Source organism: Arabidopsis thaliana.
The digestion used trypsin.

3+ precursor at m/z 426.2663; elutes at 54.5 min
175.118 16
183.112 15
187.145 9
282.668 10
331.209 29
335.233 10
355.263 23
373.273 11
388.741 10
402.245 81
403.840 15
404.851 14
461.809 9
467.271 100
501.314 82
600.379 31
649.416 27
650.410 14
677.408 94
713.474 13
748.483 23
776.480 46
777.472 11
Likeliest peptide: [Carbamidomethyl]-RPVGPLVVAGVR (favoured)
Neutral mass: 1275.777 Da
Labelled peaks: 175.118 = y1 | 331.209 = y3 | 402.245 = y4 | 501.314 = y5 | 600.379 = y6 | 467.271 = b4 | 282.668 = b5^2 | 677.408 = b6 | 776.480 = b7 | 388.741 = b7^2 | 649.416 = a6 | 748.483 = a7